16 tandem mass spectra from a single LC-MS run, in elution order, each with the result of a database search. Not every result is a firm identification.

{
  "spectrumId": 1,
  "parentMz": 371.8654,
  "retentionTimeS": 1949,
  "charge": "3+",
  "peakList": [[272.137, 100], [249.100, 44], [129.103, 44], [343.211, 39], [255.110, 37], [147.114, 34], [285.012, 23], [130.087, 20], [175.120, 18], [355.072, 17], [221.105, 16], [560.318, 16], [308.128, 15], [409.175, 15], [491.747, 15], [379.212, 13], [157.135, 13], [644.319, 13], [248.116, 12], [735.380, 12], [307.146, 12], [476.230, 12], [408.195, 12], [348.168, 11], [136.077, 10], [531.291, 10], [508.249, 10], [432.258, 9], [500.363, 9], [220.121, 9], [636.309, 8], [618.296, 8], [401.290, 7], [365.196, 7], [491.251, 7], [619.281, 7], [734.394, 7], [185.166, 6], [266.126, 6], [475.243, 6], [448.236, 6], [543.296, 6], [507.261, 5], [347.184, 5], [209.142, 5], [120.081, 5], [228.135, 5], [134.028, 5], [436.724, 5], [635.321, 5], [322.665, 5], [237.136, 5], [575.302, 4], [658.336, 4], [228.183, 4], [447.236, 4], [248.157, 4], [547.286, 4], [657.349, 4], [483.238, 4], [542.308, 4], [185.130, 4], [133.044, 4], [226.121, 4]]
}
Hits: {"IQHVQ[Deamidated]VTC[Carbamidomethyl]K": 0.80}
Peaks accounted for: 129.103 = y1-H2O, 130.087 = y1-NH3, 133.044 = immonium C(cam), 147.114 = y1, 307.146 = y2, 379.212 = b3, 408.195 = y3, 436.724 = y7++, 475.243 = b8-H2O++, 491.747 = y8-H2O++, 507.261 = y4, 618.296 = y5-H2O, 619.281 = y5-NH3, 636.309 = y5, 735.380 = y6

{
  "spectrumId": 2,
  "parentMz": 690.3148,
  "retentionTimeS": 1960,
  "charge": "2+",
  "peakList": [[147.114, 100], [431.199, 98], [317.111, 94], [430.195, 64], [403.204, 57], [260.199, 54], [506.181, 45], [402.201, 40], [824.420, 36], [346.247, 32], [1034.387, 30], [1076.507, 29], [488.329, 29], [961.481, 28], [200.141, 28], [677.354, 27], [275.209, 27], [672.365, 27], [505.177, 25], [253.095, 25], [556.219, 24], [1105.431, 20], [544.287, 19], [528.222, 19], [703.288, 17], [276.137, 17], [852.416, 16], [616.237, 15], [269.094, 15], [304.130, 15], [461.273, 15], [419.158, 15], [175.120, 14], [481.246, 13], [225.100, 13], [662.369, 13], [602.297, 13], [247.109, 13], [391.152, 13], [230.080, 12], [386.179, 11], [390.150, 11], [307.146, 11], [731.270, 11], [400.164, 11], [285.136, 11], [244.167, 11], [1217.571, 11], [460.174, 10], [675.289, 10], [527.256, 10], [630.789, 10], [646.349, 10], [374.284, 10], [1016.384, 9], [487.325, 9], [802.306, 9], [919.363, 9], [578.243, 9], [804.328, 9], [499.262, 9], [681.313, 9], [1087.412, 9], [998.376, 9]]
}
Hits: {"TW[Oxidation]DHFTDDAKK": 0.40}
Peaks accounted for: 147.114 = y1, 275.209 = y2, 276.137 = a2, 304.130 = b2, 346.247 = y3, 400.164 = internal DHF, 419.158 = b3, 430.195 = internal DDAK, 461.273 = y4, 481.246 = y8++, 528.222 = a4, 556.219 = b4, 630.789 = y10-H2O++, 675.289 = a5, 677.354 = y6, 681.313 = precursor-H2O++, 703.288 = b5, 804.328 = b6, 824.420 = y7, 919.363 = b7, 961.481 = y8, 1016.384 = b8-H2O, 1034.387 = b8, 1076.507 = y9, 1087.412 = b9-H2O, 1105.431 = b9

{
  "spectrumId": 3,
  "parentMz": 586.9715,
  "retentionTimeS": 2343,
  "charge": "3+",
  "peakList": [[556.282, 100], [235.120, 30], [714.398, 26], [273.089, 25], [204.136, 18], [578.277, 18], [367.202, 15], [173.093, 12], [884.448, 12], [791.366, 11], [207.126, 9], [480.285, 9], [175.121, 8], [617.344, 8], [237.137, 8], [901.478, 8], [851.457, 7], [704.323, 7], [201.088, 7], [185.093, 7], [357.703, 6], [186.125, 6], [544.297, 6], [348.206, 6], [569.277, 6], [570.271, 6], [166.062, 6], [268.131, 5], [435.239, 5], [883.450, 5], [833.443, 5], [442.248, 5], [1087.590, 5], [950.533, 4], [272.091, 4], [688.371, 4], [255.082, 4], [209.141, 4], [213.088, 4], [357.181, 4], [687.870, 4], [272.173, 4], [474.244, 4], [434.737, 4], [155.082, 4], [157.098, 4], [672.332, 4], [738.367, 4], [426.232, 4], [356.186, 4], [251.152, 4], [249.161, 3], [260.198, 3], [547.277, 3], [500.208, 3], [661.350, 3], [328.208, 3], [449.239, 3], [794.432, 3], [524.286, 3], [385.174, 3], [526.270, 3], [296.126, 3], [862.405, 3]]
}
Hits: {"AETT[Dehydrated]STVHVHPHLYGK": 0.45, "AET[Dehydrated]TSTVHVHPHLYGK": 0.30, "AETTST[Dehydrated]VHVHPHLYGK": 0.05}
These differ only in where the modification sits.
Peaks accounted for for the leading candidate: 173.093 = a2, 186.125 = y2-H2O, 201.088 = b2, 204.136 = y2, 348.206 = internal PHL, 357.181 = a4, 357.703 = y6++, 367.202 = y3, 385.174 = b4, 426.232 = y7++, 480.285 = y4, 544.297 = y9++, 617.344 = y5, 687.870 = y12++, 688.371 = y12++ isotope, 714.398 = y6, 791.366 = b8-H2O, 851.457 = y7, 950.533 = y8, 1087.590 = y9

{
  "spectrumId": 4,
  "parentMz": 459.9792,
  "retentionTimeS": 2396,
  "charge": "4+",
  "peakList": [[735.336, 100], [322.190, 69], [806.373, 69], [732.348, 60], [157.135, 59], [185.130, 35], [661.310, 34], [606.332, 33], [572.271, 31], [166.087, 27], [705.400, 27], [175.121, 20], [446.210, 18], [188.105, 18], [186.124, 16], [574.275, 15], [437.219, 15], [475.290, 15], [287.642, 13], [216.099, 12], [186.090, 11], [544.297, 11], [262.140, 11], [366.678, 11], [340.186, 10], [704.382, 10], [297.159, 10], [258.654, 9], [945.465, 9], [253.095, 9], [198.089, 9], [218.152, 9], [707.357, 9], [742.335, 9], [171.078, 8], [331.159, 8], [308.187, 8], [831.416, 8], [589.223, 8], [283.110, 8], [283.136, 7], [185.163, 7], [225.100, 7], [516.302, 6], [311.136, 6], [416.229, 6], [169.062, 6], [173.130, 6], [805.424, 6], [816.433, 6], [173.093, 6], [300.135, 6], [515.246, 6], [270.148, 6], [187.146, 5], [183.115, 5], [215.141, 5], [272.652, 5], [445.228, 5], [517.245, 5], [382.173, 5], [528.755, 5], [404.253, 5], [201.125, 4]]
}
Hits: {"VMK[Carbamidomethyl]QYGQNVASHDFR": 0.40, "[Carbamidomethyl]-VMKQYGQNVASHDFR": 0.30}
These differ only in where the modification sits.
Peaks accounted for for the leading candidate: 175.121 = y1, 272.652 = b4++, 287.642 = y4++, 300.135 = internal GQN, 322.190 = y2, 331.159 = y5++, 366.678 = y6++, 437.219 = y3, 445.228 = internal MK[Carbamidomethyl]Q, 516.302 = a4, 528.755 = y9-NH3++, 544.297 = b4, 574.275 = y4, 661.310 = y5, 707.357 = b5, 732.348 = y6, 831.416 = y7, 945.465 = y8

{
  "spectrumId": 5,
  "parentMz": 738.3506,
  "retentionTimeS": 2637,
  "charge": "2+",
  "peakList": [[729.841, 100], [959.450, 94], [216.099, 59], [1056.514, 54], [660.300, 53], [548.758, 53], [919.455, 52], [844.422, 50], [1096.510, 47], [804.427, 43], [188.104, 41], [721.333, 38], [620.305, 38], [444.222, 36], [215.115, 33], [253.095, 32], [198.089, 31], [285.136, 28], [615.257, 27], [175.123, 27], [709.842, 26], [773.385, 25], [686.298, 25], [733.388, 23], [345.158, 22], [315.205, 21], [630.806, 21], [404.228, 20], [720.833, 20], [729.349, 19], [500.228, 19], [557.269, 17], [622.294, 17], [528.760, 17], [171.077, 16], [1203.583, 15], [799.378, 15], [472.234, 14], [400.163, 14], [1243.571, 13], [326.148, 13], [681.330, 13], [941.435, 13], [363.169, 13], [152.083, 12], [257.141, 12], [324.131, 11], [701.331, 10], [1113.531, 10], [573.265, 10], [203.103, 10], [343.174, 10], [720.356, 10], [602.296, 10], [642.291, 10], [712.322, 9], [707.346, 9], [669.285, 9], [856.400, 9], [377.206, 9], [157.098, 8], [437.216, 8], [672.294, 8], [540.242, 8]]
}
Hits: {"NTFH[Carbamidomethyl]DAISETQR": 0.70}
Peaks accounted for: 175.123 = y1, 188.104 = a2, 198.089 = b2-H2O, 216.099 = b2, 345.158 = b3-H2O, 363.169 = b3, 404.228 = y3, 548.758 = y9-NH3++, 557.269 = y9++, 602.296 = y5-H2O, 620.305 = y5, 622.294 = y10-NH3++, 630.806 = y10++, 642.291 = b11-H2O++, 681.330 = y11++, 729.349 = precursor-H2O++, 729.841 = precursor-NH3++, 733.388 = y6, 804.427 = y7, 856.400 = b7, 919.455 = y8, 1096.510 = y9-NH3, 1113.531 = y9, 1243.571 = y10-NH3

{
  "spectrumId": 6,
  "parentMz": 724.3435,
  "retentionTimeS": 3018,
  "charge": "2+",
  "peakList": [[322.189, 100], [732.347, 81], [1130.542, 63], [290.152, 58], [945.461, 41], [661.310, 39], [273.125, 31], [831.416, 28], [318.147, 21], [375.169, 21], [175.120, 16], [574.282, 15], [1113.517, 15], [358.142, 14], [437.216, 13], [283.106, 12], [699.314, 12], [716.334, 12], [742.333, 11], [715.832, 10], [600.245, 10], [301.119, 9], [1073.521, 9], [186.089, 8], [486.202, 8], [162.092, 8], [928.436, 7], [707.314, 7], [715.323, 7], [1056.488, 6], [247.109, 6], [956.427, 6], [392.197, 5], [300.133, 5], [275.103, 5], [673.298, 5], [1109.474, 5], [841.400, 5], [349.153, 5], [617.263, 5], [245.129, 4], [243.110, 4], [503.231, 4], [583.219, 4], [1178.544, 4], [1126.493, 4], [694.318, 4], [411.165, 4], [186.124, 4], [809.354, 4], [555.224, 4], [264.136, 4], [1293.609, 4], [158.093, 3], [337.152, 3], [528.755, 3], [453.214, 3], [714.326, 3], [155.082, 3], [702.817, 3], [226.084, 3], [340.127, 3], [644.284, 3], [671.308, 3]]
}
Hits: {"[Delta:H(2)C(2)]-QYGQNVASHDFR": 0.80}
Peaks accounted for: 155.082 = b1, 158.093 = y1-NH3, 175.120 = y1, 186.089 = internal GQ, 243.110 = internal QN, 290.152 = a2, 300.133 = b2-H2O, 301.119 = b2-NH3, 318.147 = b2, 322.189 = y2, 340.127 = internal SHD, 349.153 = internal YGQ, 358.142 = b3-NH3, 375.169 = b3, 411.165 = internal ASHD, 437.216 = y3, 486.202 = b4-NH3, 503.231 = b4, 528.755 = y9-NH3++, 574.282 = y4, 600.245 = b5-NH3, 644.284 = y5-NH3, 661.310 = y5, 699.314 = b6-NH3, 715.323 = y6-NH3, 715.832 = precursor-NH3++, 716.334 = b6, 732.347 = y6, 831.416 = y7, 928.436 = y8-NH3, 945.461 = y8, 1056.488 = y9-NH3, 1073.521 = y9, 1109.474 = b10-NH3, 1113.517 = y10-NH3, 1126.493 = b10, 1130.542 = y10, 1293.609 = y11

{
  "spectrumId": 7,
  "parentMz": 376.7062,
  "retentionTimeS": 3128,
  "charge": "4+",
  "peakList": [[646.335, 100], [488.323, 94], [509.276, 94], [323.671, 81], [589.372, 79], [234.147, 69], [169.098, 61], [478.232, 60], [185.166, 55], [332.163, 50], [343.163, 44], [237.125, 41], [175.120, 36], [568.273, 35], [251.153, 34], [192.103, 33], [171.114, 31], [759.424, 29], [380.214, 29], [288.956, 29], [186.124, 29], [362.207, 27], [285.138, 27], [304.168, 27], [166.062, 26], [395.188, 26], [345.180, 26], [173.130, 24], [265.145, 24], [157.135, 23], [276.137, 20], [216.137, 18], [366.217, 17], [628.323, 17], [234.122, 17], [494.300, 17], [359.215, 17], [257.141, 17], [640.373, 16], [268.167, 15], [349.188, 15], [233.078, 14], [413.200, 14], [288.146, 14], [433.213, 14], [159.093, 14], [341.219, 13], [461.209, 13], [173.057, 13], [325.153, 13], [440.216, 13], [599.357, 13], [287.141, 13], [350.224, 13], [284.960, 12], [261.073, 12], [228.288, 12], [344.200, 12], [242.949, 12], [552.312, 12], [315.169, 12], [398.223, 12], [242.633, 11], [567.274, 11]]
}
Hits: {"YK[Carbamidomethyl]EPAVIHFQSK": 0.60, "[Carbamidomethyl]-YKEPAVIHFQSK": 0.15}
These differ only in where the modification sits.
Peaks accounted for for the leading candidate: 216.137 = y2-H2O, 234.147 = y2, 268.167 = internal PAV, 288.146 = b4++, 323.671 = y5++, 332.163 = b2-NH3, 344.200 = y3-H2O, 345.180 = y3-NH3, 349.188 = b2, 350.224 = internal VIH, 362.207 = y3, 380.214 = y6++, 398.223 = internal IHF, 461.209 = b3-NH3, 478.232 = b3, 509.276 = y4, 628.323 = y5-H2O, 646.335 = y5, 759.424 = y6

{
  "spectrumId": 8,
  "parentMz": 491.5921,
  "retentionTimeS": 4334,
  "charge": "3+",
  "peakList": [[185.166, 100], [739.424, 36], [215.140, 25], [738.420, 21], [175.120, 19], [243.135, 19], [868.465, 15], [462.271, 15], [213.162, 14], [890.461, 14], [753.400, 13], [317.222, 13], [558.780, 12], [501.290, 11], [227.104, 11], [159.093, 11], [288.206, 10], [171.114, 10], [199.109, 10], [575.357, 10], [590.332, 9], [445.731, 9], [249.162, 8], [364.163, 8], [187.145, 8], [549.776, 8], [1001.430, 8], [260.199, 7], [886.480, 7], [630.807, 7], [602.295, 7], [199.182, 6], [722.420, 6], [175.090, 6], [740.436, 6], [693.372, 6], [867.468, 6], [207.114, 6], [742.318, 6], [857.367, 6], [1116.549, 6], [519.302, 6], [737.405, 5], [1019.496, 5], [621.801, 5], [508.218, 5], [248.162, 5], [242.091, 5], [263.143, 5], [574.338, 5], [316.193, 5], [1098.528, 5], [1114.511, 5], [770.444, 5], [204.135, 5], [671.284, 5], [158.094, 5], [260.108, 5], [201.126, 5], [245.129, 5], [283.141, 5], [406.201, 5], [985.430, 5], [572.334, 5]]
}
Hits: {"VIGSPEHYAW[Oxidation]GIK": 0.75}
Peaks accounted for: 159.093 = immonium W, 185.166 = a2, 213.162 = b2, 260.199 = y2, 317.222 = y3, 364.163 = internal PEH, 445.731 = y7++, 519.302 = y4, 549.776 = y9-H2O++, 558.780 = y9++, 590.332 = y5, 602.295 = y10++, 621.801 = y11-H2O++, 630.807 = y11++, 753.400 = y6, 890.461 = y7, 1019.496 = y8, 1098.528 = y9-H2O, 1116.549 = y9

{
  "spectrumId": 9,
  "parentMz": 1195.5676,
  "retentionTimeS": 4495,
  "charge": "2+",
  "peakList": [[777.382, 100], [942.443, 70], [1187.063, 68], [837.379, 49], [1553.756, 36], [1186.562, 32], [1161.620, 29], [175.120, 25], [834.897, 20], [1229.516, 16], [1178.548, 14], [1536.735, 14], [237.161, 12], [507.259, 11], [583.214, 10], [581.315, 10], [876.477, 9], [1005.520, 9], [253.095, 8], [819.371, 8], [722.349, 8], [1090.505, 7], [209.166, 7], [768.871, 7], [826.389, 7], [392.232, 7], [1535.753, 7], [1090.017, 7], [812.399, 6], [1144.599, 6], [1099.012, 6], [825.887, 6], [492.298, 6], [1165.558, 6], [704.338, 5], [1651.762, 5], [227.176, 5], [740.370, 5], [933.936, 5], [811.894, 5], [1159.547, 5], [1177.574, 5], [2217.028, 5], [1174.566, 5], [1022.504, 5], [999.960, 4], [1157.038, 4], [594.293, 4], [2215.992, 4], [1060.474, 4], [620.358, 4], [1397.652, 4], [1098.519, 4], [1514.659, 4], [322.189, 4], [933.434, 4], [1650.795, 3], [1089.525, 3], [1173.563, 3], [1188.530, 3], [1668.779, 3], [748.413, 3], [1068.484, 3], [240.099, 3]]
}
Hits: {"[Carbamyl]-VIHDSQNNYDREQQQGLFR": 0.65}
Peaks accounted for: 175.120 = y1, 253.095 = internal HD, 322.189 = y2, 492.298 = y4, 581.315 = y9++, 620.358 = y5, 748.413 = y6, 768.871 = y12-NH3++, 777.382 = y12++, 819.371 = b7-H2O, 825.887 = y13-NH3++, 826.389 = y13-NH3++ isotope, 837.379 = b7, 876.477 = y7, 933.434 = b8-H2O, 1005.520 = y8, 1144.599 = y9-NH3, 1161.620 = y9, 1186.562 = precursor-H2O++, 1187.063 = precursor-NH3++, 1229.516 = b10, 1514.659 = b12, 1535.753 = y12-H2O, 1536.735 = y12-NH3, 1553.756 = y12, 1650.795 = y13-NH3

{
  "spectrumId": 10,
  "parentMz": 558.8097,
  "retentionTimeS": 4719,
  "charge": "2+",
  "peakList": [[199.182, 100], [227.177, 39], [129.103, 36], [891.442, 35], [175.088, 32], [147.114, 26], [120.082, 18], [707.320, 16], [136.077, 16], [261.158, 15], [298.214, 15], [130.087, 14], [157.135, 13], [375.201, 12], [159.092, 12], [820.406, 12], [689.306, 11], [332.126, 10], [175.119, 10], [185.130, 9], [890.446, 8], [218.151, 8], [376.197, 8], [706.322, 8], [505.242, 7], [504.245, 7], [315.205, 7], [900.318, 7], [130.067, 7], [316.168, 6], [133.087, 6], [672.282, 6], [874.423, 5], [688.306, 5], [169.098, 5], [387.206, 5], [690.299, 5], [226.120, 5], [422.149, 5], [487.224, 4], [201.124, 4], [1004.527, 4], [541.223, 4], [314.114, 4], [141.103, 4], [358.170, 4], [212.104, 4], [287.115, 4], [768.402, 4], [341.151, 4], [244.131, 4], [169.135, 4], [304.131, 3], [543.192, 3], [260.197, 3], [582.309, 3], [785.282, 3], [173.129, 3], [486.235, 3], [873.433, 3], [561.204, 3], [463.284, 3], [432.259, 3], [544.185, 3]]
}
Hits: {"LIALW[Oxidation]ENNK": 0.90}
Formula: C51H81N13O15 | Calculated monoisotopic mass: 1115.5975 Da | Residues the ladder does not order: none
Peaks accounted for: 129.103 = y1-H2O, 130.087 = y1-NH3, 147.114 = y1, 157.135 = internal IA-CO, 159.092 = immonium W, 185.130 = internal IA, 199.182 = a2, 227.177 = b2, 244.131 = y2-NH3, 261.158 = y2, 298.214 = b3, 304.131 = internal W[Oxidation]E-CO, 314.114 = internal W[Oxidation]E-H2O, 316.168 = internal LW[Oxidation], 332.126 = internal W[Oxidation]E, 375.201 = y3, 387.206 = internal ALW[Oxidation], 486.235 = y4-H2O, 504.245 = y4, 688.306 = y5-H2O, 706.322 = y5, 890.446 = y7

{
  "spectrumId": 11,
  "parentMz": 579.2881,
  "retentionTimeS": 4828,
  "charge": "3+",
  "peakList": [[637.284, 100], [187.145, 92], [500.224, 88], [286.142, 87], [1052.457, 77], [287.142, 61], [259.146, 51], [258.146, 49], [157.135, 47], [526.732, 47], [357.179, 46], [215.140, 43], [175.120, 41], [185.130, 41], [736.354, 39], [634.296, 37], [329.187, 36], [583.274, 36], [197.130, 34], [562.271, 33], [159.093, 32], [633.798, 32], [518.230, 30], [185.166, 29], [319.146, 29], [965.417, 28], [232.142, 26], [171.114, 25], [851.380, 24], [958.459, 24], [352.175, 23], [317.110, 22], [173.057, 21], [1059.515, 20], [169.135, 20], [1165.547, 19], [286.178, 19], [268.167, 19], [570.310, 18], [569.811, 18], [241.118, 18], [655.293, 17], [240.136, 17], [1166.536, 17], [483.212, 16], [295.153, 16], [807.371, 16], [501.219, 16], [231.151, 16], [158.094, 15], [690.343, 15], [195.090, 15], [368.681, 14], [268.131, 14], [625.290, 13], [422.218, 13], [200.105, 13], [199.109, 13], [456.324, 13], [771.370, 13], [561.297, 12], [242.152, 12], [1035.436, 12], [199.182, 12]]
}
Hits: no peptide assigned

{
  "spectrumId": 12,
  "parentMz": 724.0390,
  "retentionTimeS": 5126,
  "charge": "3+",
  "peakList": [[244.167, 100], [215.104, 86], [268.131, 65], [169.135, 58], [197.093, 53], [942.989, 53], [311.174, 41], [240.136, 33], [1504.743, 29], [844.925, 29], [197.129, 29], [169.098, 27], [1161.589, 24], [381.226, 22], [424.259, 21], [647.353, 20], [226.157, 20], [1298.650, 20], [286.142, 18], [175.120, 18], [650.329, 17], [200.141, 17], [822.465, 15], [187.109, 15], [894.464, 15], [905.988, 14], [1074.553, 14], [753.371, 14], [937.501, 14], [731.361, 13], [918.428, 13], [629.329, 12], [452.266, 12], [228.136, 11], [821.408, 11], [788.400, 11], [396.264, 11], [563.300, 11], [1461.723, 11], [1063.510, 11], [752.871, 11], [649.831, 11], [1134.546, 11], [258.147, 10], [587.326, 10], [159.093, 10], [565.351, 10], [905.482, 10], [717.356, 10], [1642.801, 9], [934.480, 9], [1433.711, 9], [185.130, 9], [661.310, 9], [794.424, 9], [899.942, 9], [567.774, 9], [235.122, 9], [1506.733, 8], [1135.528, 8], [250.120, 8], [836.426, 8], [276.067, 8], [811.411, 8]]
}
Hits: {"[Formyl]-VSAPVNLYHSHDAWLAHPK": 0.75, "VS[Formyl]APVNLYHSHDAWLAHPK": 0.15}
These differ only in where the modification sits.
Protein: Egg-specific protein (693022, Q17219) | Residues: 490-508
Peaks accounted for for the leading candidate: 159.093 = immonium W, 169.098 = internal AP, 169.135 = internal PV-CO, 185.130 = internal LA, 187.109 = a2, 197.093 = b2-H2O, 197.129 = internal PV, 200.141 = internal NL-CO, 215.104 = b2, 226.157 = y2-H2O, 228.136 = internal NL, 235.122 = internal HP, 244.167 = y2, 258.147 = a3, 268.131 = b3-H2O, 286.142 = b3, 311.174 = internal PVN, 381.226 = y3, 424.259 = internal PVNL, 452.266 = y4, 565.351 = y5, 587.326 = internal PVNLY, 649.831 = y11++, 731.361 = y12++, 822.465 = y7, 844.925 = y14++, 894.464 = y15++, 934.480 = y16-NH3++, 937.501 = y8, 942.989 = y16++, 1074.553 = y9, 1161.589 = y10, 1298.650 = y11, 1461.723 = y12

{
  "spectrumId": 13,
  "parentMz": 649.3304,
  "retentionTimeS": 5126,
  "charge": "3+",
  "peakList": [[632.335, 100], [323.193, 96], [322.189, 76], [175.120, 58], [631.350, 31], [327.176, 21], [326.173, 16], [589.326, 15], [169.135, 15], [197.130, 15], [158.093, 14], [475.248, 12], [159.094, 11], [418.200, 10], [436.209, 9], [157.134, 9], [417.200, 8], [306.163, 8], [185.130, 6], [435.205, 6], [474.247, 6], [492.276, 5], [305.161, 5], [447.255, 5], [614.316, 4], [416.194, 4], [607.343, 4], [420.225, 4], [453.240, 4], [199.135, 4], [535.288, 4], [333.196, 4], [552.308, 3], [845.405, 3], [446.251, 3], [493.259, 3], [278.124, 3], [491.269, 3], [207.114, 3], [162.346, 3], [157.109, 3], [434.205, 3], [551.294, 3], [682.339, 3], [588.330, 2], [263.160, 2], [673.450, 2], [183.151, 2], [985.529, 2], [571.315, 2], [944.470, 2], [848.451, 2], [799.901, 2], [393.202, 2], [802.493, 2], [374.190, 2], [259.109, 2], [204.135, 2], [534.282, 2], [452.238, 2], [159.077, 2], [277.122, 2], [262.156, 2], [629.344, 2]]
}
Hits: {"IAYGDGVDK[Acetyl]HTDLVSWK": 0.35}
Peaks accounted for: 157.134 = a2, 159.094 = immonium W, 185.130 = b2, 333.196 = y2, 420.225 = y3, 493.259 = y8++, 799.901 = y14++, 848.451 = y7, 985.529 = y8

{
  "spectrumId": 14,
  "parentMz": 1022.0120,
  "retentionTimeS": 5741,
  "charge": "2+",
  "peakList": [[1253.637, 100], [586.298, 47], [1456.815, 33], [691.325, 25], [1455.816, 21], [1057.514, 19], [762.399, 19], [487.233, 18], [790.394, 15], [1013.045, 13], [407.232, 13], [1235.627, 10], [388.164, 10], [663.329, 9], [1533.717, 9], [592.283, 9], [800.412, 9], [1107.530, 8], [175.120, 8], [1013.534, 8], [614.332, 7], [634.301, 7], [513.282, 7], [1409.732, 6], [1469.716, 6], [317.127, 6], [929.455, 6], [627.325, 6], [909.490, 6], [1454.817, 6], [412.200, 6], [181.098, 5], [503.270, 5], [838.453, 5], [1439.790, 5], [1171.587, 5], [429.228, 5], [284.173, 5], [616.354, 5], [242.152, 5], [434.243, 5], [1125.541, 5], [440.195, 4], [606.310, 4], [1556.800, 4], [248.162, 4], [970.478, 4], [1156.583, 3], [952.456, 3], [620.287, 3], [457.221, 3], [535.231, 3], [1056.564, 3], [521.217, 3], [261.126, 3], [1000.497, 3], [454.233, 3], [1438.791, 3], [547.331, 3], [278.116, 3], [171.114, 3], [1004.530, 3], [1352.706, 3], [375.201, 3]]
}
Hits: {"VAYH[Oxidation]FGVPVGAEWTGTAHK": 0.70}
Peaks accounted for: 171.114 = b2, 284.173 = y2, 317.127 = internal YH[Oxidation], 388.164 = internal AYH[Oxidation], 454.233 = internal PVGAE, 457.221 = internal H[Oxidation]FGV, 487.233 = b4, 513.282 = y5, 521.217 = internal YH[Oxidation]FG, 535.231 = internal AYH[Oxidation]F, 606.310 = a5, 614.332 = y6, 627.325 = y12++, 634.301 = b5, 663.329 = a6, 691.325 = b6, 762.399 = a7, 790.394 = b7, 800.412 = y7, 929.455 = y8, 1000.497 = y9, 1057.514 = y10, 1156.583 = y11, 1235.627 = y12-H2O, 1253.637 = y12, 1352.706 = y13, 1409.732 = y14, 1556.800 = y15

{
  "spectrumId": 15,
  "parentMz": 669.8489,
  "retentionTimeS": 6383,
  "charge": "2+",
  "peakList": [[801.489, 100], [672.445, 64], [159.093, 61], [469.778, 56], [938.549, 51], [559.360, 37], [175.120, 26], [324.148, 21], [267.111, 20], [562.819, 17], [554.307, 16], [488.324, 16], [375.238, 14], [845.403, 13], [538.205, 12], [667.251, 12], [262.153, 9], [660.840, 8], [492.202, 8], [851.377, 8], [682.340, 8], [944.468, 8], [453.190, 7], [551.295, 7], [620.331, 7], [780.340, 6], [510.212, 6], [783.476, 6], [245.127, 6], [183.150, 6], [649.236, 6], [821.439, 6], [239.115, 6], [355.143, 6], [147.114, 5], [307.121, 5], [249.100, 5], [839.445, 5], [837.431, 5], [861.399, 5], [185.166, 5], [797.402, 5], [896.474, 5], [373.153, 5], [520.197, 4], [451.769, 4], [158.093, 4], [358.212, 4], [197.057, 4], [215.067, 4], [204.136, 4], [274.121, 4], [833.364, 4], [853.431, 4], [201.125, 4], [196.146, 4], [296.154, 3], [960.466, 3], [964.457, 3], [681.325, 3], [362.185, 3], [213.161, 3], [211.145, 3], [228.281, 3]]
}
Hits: {"[Carbamyl]-GNWHELAILSR": 0.85}
Formula: C59H91N19O17 | Calculated monoisotopic mass: 1337.6840 Da | Residues the ladder does not order: G1-N2
Peaks accounted for: 158.093 = y1-NH3, 159.093 = immonium W, 175.120 = y1, 201.125 = internal LS, 239.115 = internal HE-CO, 245.127 = y2-NH3, 249.100 = internal HE-H2O, 262.153 = y2, 267.111 = internal HE, 296.154 = internal WH-CO, 324.148 = internal WH, 358.212 = y3-NH3, 375.238 = y3, 453.190 = internal WHE, 469.778 = y8++, 488.324 = y4, 554.307 = y9-NH3++, 559.360 = y5, 562.819 = y9++, 660.840 = precursor-H2O++, 672.445 = y6, 780.340 = b6, 783.476 = y7-H2O, 801.489 = y7, 851.377 = b7, 938.549 = y8

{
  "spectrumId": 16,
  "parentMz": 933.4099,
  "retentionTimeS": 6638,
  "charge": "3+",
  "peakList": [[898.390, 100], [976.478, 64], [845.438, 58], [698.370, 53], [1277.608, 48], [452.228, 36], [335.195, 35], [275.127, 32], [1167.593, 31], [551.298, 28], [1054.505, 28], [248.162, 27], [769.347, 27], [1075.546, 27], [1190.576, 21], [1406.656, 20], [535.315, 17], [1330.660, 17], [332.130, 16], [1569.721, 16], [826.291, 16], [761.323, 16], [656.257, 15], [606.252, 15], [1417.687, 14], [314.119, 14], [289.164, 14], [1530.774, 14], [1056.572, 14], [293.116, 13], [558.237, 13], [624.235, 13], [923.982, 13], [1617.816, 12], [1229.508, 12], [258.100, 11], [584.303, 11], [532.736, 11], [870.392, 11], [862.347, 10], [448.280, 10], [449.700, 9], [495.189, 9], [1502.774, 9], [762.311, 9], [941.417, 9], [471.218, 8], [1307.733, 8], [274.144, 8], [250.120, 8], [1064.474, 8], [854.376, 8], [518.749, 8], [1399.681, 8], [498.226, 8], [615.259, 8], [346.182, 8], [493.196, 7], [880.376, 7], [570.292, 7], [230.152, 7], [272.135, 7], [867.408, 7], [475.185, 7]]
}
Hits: {"HHW[Dioxidation]YLEPSM[Oxidation]YESDVMFFVYNR": 0.90}
Formula: C129H172N30O37S2 | Calculated monoisotopic mass: 2797.1941 Da | Residues the ladder does not order: S8-M9, N20-R21
Peaks accounted for: 272.135 = y2-NH3, 275.127 = b2, 289.164 = y2, 293.116 = internal YE, 314.119 = internal PSM[Oxidation]-H2O, 332.130 = internal PSM[Oxidation], 449.700 = b6++, 452.228 = y3, 475.185 = b3-H2O, 493.196 = b3, 498.226 = b7++, 532.736 = b8-H2O++, 551.298 = y4, 606.252 = b9-H2O++, 615.259 = b9++, 624.235 = internal PSM[Oxidation]YE, 656.257 = b4, 698.370 = y5, 769.347 = b5, 845.438 = y6, 862.347 = b13++, 870.392 = a6, 880.376 = b6-H2O, 898.390 = b6, 976.478 = y7, 1064.474 = b8-H2O, 1075.546 = y8, 1190.576 = y9, 1229.508 = b9, 1277.608 = y10, 1406.656 = y11, 1569.721 = y12

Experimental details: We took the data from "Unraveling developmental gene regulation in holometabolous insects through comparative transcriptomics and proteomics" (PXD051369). The sample originates from Bombyx mori. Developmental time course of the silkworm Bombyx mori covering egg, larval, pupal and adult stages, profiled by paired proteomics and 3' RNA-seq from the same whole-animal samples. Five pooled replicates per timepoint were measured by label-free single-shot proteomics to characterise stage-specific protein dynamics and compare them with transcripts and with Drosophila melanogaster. enzyme=trypsin. MS/MS on Orbitrap Exploris 480, fragmentation by HCD.